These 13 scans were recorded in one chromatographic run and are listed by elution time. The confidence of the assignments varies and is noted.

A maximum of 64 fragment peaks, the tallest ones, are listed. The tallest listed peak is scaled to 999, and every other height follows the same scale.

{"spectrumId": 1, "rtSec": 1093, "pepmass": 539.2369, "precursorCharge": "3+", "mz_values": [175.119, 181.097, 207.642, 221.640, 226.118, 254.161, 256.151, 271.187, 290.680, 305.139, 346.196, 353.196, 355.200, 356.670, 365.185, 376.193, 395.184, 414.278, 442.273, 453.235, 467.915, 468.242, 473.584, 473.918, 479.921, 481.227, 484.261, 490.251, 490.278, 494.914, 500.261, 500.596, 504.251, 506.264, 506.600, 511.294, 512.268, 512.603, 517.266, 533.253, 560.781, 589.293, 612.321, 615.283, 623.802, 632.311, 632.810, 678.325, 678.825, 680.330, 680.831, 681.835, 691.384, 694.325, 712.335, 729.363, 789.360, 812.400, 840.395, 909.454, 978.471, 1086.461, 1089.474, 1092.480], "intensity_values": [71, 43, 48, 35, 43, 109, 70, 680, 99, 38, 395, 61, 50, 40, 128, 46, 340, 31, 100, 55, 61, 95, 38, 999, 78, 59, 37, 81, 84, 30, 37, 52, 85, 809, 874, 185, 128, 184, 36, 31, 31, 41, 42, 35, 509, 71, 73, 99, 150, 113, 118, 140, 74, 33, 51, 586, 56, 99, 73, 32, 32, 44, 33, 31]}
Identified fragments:
- 729.36: y6
- 395.18: b4-H3PO4^2+
- 511.29: b2-H3PO4
- 365.19: y6^2+
- 442.27: b1
- 812.40: y7-H3PO4
- 678.33: a3
- 504.25: y4
- 175.12: y1
- 632.31: y5
- 256.15: b2-H3PO4^2+
- 789.36: b4-H3PO4
- 712.34: y6-NH3
- 376.19: y3
- 356.67: y6-NH3^2+
- 305.14: b2^2+
- 221.64: b1^2+
- 615.28: y5-NH3
- 909.45: y8-H3PO4
- 414.28: a1
Best match: [TMTpro]-HS[Phospho]PT[Phospho]PQQSNR
Conf.: 0.99
Elemental formula: C54[13C]7H101N19[15N]2O26P2
Precursor mass error: +0.7 ppm
Cleavages seen: 7 of 9
Organism: Homo sapiens
Order taken from the database: P3-T4, S8-N9

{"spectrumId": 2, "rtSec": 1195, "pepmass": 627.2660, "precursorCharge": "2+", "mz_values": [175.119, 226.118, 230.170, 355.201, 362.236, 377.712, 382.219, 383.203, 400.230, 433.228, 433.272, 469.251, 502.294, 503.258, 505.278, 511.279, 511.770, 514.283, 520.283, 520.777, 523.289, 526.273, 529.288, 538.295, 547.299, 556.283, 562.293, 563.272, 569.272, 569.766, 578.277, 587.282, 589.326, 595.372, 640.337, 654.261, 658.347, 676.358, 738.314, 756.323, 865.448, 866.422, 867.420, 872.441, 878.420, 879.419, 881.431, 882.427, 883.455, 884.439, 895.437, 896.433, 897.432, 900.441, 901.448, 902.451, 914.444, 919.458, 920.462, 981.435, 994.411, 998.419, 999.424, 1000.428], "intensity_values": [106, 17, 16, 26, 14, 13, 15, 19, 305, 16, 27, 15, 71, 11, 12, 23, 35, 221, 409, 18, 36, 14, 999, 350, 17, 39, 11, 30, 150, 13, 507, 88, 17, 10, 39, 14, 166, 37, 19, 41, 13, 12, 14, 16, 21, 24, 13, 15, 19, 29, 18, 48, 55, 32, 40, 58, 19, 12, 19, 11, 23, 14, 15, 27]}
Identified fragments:
- 578.28: precursor-H3PO4^2+
- 400.23: y3
- 175.12: y1
- 502.29: b3-H3PO4
- 756.32: b5-H3PO4
- 556.28: y5-H3PO4
- 433.27: b2
- 383.20: y3-NH3
- 589.33: b4-H3PO4
- 382.22: y3-H2O
- 469.25: y4-H3PO4
- 654.26: y5
- 362.24: b1
- 981.44: b7-H3PO4
Best match: [TMTpro]-GAS[Phospho]SS[Phospho]PQR
Conf.: 0.99
Elemental formula: C38[13C]7H79N13[15N]2O22P2
Precursor mass error: -0.0 ppm
Cleavages seen: 5 of 7
Organism: Homo sapiens
Order taken from the database: S4-S5, P6-Q7

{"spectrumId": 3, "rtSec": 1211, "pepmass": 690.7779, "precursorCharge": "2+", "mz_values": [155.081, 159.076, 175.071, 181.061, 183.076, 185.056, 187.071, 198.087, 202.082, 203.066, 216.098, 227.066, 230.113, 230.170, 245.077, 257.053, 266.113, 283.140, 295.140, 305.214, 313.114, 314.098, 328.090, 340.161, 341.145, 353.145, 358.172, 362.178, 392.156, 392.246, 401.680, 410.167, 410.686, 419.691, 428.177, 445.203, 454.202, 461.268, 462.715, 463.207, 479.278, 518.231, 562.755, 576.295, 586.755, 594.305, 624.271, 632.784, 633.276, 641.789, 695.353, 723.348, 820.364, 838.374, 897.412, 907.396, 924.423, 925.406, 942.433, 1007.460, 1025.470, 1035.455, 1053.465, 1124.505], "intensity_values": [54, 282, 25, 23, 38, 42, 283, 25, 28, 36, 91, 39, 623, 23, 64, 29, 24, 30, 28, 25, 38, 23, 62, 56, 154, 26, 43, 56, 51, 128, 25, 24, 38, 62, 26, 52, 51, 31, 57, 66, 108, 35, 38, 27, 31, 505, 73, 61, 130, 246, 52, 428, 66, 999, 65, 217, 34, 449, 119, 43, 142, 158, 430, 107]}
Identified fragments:
- 838.37: b5
- 230.11: y3-H3PO4
- 594.31: b3
- 925.41: b6
- 1053.47: b7
- 723.35: b4
- 159.08: y2-H3PO4
- 641.79: precursor-H3PO4^2+
- 907.40: b6-H2O
- 1035.46: b7-H2O
- 1025.47: a7
- 392.25: b1
- 479.28: b2
- 1124.51: b8
- 216.10: internal SQ
- 820.36: b5-H2O
- 897.41: a6
- 245.08: internal DE
- 328.09: y3
- 445.20: y5-H3PO4
- 695.35: a4
- 358.17: y4-H3PO4
- 185.06: internal SD-H2O
- 227.07: internal DE-H2O
- 203.07: internal SD
- 461.27: b2-H2O
- 257.05: y2
- 576.30: b3-H2O
- 175.07: internal SD-CO
- 198.09: internal SQ-H2O
- 305.21: tag ion
Best match: [TMTpro]-SSDEDSQAT[Phospho]G
Conf.: 0.99
Elemental formula: C44[13C]7H83N12[15N]2O28P
Precursor mass error: -0.1 ppm
Cleavages seen: 8 of 9
Organism: Homo sapiens
Order taken from the database: T9-G10

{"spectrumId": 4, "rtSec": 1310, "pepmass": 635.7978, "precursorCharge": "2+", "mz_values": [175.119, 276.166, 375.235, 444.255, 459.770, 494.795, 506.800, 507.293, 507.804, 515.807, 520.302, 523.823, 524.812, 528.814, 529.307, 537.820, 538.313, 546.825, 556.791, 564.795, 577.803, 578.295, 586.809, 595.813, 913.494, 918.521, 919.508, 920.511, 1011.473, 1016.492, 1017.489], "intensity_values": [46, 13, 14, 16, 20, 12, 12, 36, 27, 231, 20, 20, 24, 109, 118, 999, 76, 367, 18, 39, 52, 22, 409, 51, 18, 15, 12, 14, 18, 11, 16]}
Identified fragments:
- 586.81: precursor-H3PO4^2+
- 175.12: y1
- 444.26: y4-H3PO4
- 375.24: y3
- 276.17: y2
Best match: [TMTpro]-S[Phospho]RTS[Phospho]VTR
Conf.: 0.80
Runners-up: [TMTpro]-SRT[Phospho]S[Phospho]VTR 0.10; [TMTpro]-S[Phospho]RT[Phospho]SVTR 0.05
Organism: Homo sapiens

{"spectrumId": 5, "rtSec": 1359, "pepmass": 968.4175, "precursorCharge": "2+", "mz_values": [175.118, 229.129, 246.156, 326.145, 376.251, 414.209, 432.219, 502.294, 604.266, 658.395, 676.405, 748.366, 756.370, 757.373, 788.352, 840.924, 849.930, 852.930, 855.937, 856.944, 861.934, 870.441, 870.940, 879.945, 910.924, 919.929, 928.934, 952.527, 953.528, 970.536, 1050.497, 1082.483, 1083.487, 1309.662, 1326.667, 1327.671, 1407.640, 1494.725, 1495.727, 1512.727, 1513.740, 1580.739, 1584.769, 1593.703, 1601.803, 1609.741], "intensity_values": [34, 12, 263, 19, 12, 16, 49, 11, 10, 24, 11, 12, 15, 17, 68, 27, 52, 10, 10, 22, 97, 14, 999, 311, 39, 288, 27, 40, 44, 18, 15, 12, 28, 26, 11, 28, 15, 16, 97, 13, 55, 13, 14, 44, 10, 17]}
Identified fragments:
- 246.16: y2
- 788.35: y8
- 432.22: y4
- 175.12: y1
- 658.40: b4-H3PO4
- 414.21: y4-H2O
- 756.37: b4
- 1050.50: b7-H3PO4
- 376.25: b1
- 1082.48: y11-H3PO4
- 229.13: y2-NH3
- 502.29: b3-H3PO4
- 604.27: y6
Best match: [TMTpro]-AGS[Phospho]RPQS[Phospho]PSGDADAR
Conf.: 0.95
Elemental formula: C65[13C]7H121N23[15N]2O33P2
Precursor mass error: -0.3 ppm
Cleavages seen: 7 of 14
Organism: Homo sapiens
Order taken from the database: G2-R4, P5-S7, P8-S9, G10-D11, A12-D13

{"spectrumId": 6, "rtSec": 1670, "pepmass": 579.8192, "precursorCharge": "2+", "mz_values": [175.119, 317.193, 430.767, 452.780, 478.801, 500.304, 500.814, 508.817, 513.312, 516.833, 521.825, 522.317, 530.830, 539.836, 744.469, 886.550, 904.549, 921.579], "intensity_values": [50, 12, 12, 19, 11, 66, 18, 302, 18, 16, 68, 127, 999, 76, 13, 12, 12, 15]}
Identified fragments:
- 530.83: precursor-H3PO4^2+
- 175.12: y1
- 744.47: b4-H3PO4
- 317.19: y3
- 886.55: b6-H3PO4
Best match: [TMTpro]-RITS[Phospho]AAR
Conf.: 0.65
Runners-up: [TMTpro]-RIT[Phospho]SAAR 0.20
Organism: Homo sapiens

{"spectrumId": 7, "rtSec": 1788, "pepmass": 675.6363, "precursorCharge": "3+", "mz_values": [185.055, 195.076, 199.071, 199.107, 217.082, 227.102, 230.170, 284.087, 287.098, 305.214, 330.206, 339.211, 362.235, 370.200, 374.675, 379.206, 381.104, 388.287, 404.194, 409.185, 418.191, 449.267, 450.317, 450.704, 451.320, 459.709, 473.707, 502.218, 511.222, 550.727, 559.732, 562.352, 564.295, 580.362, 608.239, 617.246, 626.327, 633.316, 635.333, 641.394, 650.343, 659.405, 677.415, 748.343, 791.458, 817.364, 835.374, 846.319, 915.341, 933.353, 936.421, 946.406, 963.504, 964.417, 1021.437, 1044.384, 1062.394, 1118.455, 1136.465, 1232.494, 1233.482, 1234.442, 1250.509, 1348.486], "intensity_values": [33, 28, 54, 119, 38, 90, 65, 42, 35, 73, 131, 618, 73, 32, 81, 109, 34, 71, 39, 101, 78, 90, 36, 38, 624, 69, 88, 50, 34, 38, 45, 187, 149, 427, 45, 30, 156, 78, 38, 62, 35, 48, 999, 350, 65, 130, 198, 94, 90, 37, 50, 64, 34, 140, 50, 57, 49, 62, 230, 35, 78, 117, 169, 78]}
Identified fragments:
- 677.42: y3
- 451.32: y1
- 339.21: y3^2+
- 580.36: y2
- 748.34: b5-H3PO4
- 1136.47: b9-H3PO4
- 835.37: b6-H3PO4
- 562.35: y2-H2O
- 1250.51: b10-H3PO4
- 564.30: b3
- 964.42: b7-H3PO4
- 330.21: y3-H2O^2+
- 199.11: internal PE-CO
- 1234.44: b9
- 846.32: b5
- 449.27: b2
- 227.10: internal PE
- 915.34: b6-H2O
- 633.32: b4-H3PO4
- 1348.49: b10
- 362.24: b1
- 305.21: tag ion
- 791.46: y4
- 1044.38: b7-H2O
- 199.07: internal SE-H2O
- 1021.44: b8-H3PO4
- 1062.39: b7
- 659.41: y3-H2O
- 217.08: internal SE
- 933.35: b6
- 287.10: internal GDN
- 963.50: y6
Best match: [TMTpro]-GSDS[Phospho]DSEGDNPEK[TMTpro]
Conf.: 0.99
Elemental formula: C66[13C]14H128N17[15N]4O37P
Precursor mass error: +0.1 ppm
Cleavages seen: 10 of 12
Organism: Homo sapiens
Order taken from the database: S4-D5, G8-D9

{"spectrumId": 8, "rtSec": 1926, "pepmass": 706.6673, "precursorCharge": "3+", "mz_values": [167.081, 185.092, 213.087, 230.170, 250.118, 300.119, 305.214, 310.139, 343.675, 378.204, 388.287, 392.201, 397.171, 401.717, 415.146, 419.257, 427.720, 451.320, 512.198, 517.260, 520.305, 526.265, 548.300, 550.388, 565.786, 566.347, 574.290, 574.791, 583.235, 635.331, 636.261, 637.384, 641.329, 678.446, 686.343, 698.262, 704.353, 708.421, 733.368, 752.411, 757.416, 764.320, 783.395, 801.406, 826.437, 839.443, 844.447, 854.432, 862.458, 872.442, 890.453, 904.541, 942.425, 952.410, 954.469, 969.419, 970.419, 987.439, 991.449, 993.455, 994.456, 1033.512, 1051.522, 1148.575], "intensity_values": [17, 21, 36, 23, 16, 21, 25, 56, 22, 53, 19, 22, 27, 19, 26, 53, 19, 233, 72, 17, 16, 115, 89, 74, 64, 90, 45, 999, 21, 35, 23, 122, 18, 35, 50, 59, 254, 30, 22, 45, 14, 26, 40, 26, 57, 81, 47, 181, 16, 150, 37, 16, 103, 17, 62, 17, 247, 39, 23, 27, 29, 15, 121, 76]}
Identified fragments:
- 574.79: y8^2+
- 704.35: b4-H3PO4
- 970.42: b6
- 451.32: y1
- 872.44: b6-H3PO4
- 637.38: y3
- 1051.52: y7
- 526.27: y7^2+
- 942.43: a6
- 566.35: y2
- 548.30: b2
- 839.44: y5
- 1148.58: y8
- 512.20: internal PPDSD
- 565.79: y8-H2O^2+
- 954.47: y6
- 310.14: internal PPD
- 419.26: b1
- 752.41: y4
- 213.09: internal PD
- 635.33: b3
- 397.17: internal PPDS
- 415.15: internal PDSD
- 801.41: b5-H3PO4
- 305.21: tag ion
- 583.24: internal PPDSDA
- 185.09: internal PD-CO
- 300.12: internal PDS
- 517.26: y7-H2O^2+
- 952.41: b6-H2O
- 520.31: a2
- 1033.51: y7-H2O
Best match: [TMTpro]-NESS[Phospho]PAPPDSDADK[TMTpro]
Conf.: 0.98
Elemental formula: C73[13C]14H139N18[15N]4O36P
Precursor mass error: -0.5 ppm
Cleavages seen: 11 of 13
Organism: Homo sapiens
Order taken from the database: S4-A6

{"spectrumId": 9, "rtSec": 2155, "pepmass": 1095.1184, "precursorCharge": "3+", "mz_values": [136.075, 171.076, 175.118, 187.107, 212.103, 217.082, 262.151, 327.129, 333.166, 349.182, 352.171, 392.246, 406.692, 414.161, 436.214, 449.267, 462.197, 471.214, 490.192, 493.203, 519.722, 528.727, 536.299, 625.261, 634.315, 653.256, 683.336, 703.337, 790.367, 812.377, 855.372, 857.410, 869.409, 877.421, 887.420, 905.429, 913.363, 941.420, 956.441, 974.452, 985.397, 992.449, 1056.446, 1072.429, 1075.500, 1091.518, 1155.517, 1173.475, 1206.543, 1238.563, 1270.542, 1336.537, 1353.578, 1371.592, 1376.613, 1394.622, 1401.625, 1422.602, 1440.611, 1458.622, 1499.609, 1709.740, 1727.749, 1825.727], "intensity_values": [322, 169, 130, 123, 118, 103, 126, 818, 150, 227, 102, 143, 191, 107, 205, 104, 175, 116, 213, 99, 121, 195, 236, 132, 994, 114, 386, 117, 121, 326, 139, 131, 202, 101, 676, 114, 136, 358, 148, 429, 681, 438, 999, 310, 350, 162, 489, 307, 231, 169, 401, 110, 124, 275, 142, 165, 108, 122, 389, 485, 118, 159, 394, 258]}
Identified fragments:
- 1056.45: b7
- 634.32: y6
- 327.13: internal PGGD
- 985.40: y9
- 887.42: y9-H3PO4
- 1155.52: b8
- 1458.62: b11
- 992.45: b7-CH4SO
- 974.45: y10-H3PO4
- 1270.54: b9
- 1727.75: y17-H3PO4
- 1440.61: b11-H2O
- 683.34: b4
- 941.42: b6
- 1075.50: y11-H3PO4
- 812.38: b5
- 136.08: imm. Y
- 1072.43: y10
- 1173.48: y11
- 1371.59: b10
- 1825.73: y17
- 536.30: b3
- 1206.54: b9-CH4SO
- 349.18: y3
- 490.19: internal PGGDY
- 436.21: y4
- 1238.56: y12-H3PO4
- 1394.62: b11-CH4SO
- 1091.52: b8-CH4SO
- 392.25: b1
- 913.36: y17^2+
- 175.12: y1
- 262.15: y2
- 1353.58: b10-H2O
- 790.37: y8-H3PO4
- 1499.61: y13
- 212.10: internal PGG
- 703.34: y7-H3PO4
- 653.26: internal PGGDYY
- 1336.54: y12
- 1401.63: y13-H3PO4
- 449.27: b2
- 217.08: internal DT
- 352.17: y7-H3PO4^2+
- 877.42: b6-CH4SO
- 493.20: y9^2+
Best match: [TMTpro]-SGSM[Oxidation]EEDVDTSPGGDYYTSPSS[Phospho]PTSSSR
Conf.: 0.98
Elemental formula: C124[13C]7H201N32[15N]2O60PS
Precursor mass error: -0.7 ppm
Cleavages seen: 21 of 27
Organism: Homo sapiens
Order taken from the database: P12-D15, P20-S22, P23-T24

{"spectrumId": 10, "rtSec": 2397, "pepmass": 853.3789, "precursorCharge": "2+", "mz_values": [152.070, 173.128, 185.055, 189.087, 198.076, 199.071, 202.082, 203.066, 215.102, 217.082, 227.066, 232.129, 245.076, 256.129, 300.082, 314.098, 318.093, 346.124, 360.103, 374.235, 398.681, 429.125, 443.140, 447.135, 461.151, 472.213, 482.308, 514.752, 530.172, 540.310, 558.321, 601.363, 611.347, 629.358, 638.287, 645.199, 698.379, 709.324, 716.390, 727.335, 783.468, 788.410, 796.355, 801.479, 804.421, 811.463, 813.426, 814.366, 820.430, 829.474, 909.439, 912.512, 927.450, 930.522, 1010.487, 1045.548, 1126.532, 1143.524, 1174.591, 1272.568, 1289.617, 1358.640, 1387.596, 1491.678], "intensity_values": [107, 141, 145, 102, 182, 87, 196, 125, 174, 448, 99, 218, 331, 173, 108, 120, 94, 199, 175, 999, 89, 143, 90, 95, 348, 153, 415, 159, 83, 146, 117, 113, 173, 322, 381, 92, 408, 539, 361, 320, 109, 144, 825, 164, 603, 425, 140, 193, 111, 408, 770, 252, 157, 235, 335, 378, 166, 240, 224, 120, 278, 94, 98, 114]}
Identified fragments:
- 796.36: b5-H2O
- 909.44: b6-H2O
- 709.32: b4-H2O
- 217.08: internal TD
- 829.47: b6-H3PO4
- 638.29: b3-H2O
- 1045.55: b8-H3PO4
- 716.39: b5-H3PO4
- 461.15: internal TDED
- 1010.49: b7-H2O
- 245.08: internal DE
- 629.36: b4-H3PO4
- 727.34: b4
- 1289.62: b10-H3PO4
- 1143.52: b8
- 930.52: b7-H3PO4
- 1174.59: b9-H3PO4
- 232.13: y2
- 346.12: internal TDE
- 202.08: internal SN
- 814.37: b5
- 360.10: internal DED
- 215.10: y2-NH3
- 256.13: internal PSA
- 927.45: b6
- 472.21: b1
- 185.06: internal DS-H2O
- 203.07: internal DS
- 1272.57: b9
- 558.32: b3-H3PO4
- 189.09: internal TD-CO
- 227.07: internal DE-H2O
- 1387.60: b10
- 447.14: internal DEDS
- 199.07: internal TD-H2O
Best match: [TMTpro]-S[Phospho]PSASITDEDSNV
Conf.: 0.99
Elemental formula: C60[13C]7H110N15[15N]2O32P
Precursor mass error: +1.0 ppm
Cleavages seen: 8 of 12
Organism: Homo sapiens
Order taken from the database: P2-A4, T7-D8, N12-V13

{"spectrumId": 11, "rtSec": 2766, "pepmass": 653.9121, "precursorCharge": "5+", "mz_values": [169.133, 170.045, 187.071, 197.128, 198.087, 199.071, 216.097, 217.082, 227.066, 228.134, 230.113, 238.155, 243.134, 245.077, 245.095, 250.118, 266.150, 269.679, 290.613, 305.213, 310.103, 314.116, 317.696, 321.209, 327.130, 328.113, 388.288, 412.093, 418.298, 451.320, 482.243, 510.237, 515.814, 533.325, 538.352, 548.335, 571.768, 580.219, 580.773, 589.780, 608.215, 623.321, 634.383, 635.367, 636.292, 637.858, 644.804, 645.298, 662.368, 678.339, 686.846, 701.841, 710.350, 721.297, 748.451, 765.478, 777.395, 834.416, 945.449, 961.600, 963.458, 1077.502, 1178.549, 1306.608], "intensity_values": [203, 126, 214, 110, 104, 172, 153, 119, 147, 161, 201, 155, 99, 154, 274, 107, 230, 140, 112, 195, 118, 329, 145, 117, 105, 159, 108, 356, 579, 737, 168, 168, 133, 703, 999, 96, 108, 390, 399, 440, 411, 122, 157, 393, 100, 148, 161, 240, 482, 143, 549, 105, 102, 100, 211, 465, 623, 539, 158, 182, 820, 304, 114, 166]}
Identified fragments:
- 538.35: y2
- 963.46: b6
- 451.32: y1
- 533.33: b2
- 777.40: b4
- 418.30: b1
- 686.85: y9^2+
- 834.42: b5
- 662.37: b3
- 765.48: y4
- 608.22: internal PM[Oxidation]S[Phospho]PV
- 635.37: y3-NH3
- 412.09: internal PM[Oxidation]S[Phospho]
- 1077.50: b7
- 245.10: internal PM[Oxidation]
- 187.07: internal GE
- 748.45: y4-NH3
- 169.13: internal PV-CO
- 230.11: internal TQ
- 305.21: tag ion
- 961.60: y6
- 199.07: internal DT-H2O
- 1306.61: b9
- 228.13: internal LN
- 945.45: b6-H2O
- 634.38: y3-H2O
- 245.08: internal DE
- 216.10: internal NT
- 637.86: y9-H3PO4^2+
- 227.07: internal DE-H2O
- 317.70: y3-H2O^2+
- 678.34: y9-NH3^2+
- 269.68: y2^2+
- 515.81: y7-H3PO4^2+
- 217.08: internal DT
- 1178.55: b8
- 197.13: internal PV
- 198.09: internal NT-H2O
- 721.30: internal PM[Oxidation]S[Phospho]PVL
- 243.13: internal IE
Best match: [TMTpro]-IDEDGENTQIEDTEPM[Oxidation]S[Phospho]PVLNSK[TMTpro]
Conf.: 0.99
Elemental formula: C121[13C]14H220N29[15N]4O55PS
Precursor mass error: -0.0 ppm
Cleavages seen: 14 of 22
Organism: Homo sapiens
Order taken from the database: I10-E14, P15-S17, P18-V19, L20-N21

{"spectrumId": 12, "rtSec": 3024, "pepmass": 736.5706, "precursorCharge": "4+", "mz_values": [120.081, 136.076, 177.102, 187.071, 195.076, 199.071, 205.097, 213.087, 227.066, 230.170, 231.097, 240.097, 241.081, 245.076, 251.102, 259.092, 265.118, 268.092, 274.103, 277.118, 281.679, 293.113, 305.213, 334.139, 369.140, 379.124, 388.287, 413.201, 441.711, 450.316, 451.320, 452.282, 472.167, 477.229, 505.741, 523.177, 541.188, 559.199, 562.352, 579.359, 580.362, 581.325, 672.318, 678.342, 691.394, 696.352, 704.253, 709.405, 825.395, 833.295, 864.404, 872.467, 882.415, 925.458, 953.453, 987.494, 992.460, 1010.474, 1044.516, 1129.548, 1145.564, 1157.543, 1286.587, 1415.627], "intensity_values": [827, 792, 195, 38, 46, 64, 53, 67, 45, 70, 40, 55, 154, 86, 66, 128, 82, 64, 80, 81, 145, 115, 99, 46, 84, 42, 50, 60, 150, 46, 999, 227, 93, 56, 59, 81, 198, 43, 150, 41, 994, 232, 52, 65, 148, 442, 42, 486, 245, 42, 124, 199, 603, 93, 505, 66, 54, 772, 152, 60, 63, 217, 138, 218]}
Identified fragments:
- 451.32: y1
- 580.36: y2
- 120.08: imm. F
- 136.08: imm. Y
- 1010.47: b7
- 882.42: b5
- 953.45: b6
- 709.41: y3
- 696.35: b3
- 825.40: b4
- 581.33: b2
- 452.28: b1
- 1415.63: b10
- 1157.54: b8
- 872.47: y4
- 177.10: internal GF-CO
- 241.08: internal EE-H2O
- 1044.52: y6
- 562.35: y2-H2O
- 691.39: y3-H2O
- 281.68: y2-H2O^2+
- 1286.59: b9
- 259.09: internal EE
- 864.40: b5-H2O
- 293.11: internal YE
- 305.21: tag ion
- 925.46: a6
- 245.08: internal ED
- 265.12: internal YE-CO
- 277.12: internal FE
- 274.10: internal TGD
- 213.09: internal ET-H2O
- 987.49: y5
- 678.34: b3-H2O
- 1145.56: y7
- 1129.55: a8
- 992.46: b7-H2O
- 205.10: internal GF
- 672.32: y9-H3PO4^2+
- 334.14: internal GFE
- 227.07: internal ED-H2O
- 231.10: internal ET
- 187.07: internal EG
Best match: [TMTpro]-FEDEGAGFEESS[Phospho]ETGDYEEK[TMTpro]
Conf.: 0.80
Runners-up: [TMTpro]-FEDEGAGFEES[Phospho]SETGDYEEK[TMTpro] 0.15
Organism: Homo sapiens

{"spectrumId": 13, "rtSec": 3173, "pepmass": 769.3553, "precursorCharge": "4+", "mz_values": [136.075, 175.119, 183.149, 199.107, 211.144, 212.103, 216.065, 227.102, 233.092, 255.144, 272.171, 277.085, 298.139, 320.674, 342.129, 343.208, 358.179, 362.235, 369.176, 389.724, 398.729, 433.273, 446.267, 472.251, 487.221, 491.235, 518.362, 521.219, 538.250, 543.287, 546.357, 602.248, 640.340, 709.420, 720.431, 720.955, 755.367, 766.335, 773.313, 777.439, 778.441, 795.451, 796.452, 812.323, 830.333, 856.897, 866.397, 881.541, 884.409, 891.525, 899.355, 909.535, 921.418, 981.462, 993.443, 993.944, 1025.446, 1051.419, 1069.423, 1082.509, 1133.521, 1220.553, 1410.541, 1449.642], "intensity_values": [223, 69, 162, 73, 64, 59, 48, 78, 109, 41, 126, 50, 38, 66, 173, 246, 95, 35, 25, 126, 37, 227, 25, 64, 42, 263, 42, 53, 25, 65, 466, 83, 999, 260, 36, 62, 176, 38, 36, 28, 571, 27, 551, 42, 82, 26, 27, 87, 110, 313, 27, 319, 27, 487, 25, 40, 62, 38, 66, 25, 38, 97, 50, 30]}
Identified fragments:
- 640.34: y6
- 778.44: b5-H2O
- 796.45: b5
- 981.46: y9
- 546.36: b3
- 909.54: b6
- 891.53: b6-H2O
- 491.24: y9^2+
- 709.42: b4
- 343.21: y3
- 433.27: b2
- 136.08: imm. Y
- 755.37: y7
- 342.13: internal PED
- 183.15: internal IP-CO
- 272.17: y2
- 884.41: y8
- 358.18: internal PIM[Oxidation]
- 881.54: a6
- 602.25: internal PIM[Oxidation]ED
- 227.10: internal PE
- 199.11: internal TP
- 175.12: y1
- 320.67: y6^2+
- 543.29: y5
- 472.25: y4
- 211.14: internal IP
- 277.09: internal M[Oxidation]E
- 487.22: internal PIM[Oxidation]E
- 518.36: a3
- 255.14: y2-NH3
- 298.14: internal PAE
- 362.24: b1
- 866.40: y8-H2O
- 1082.51: y10
- 369.18: internal PAEA
Best match: [TMTpro]-GAIYSIPIM[Oxidation]EDGGGGS[Phospho]STPEDPAEAPR
Conf.: 0.50
Runners-up: [TMTpro]-GAIYSIPIM[Oxidation]EDGGGGSS[Phospho]TPEDPAEAPR 0.45; [TMTpro]-GAIYSIPIM[Oxidation]EDGGGGSST[Phospho]PEDPAEAPR 0.05
Organism: Homo sapiens

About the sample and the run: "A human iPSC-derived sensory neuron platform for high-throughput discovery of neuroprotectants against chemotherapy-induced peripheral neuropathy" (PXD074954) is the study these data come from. Taxonomy: Homo sapiens. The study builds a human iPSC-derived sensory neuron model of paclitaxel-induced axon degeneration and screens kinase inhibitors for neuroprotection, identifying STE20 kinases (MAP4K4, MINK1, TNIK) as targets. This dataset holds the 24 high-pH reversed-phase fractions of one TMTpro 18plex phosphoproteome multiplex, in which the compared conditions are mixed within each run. SDS lysis, reduction/alkylation, methanol/chloroform precipitation, Lys-C/trypsin digestion, Fe-NTA phosphopeptide enrichment, TMTpro 18plex labelling, high-pH reversed-phase fractionation into 24 fractions, LC-MS/MS on Orbitrap Ascend. Conditions of this sample: run type: fraction series; extract: Fe-NTA phosphopeptide enrichment; fraction: 17. Protease for the digest: trypsin. Fragmentation: HCD; instrument: Orbitrap Ascend.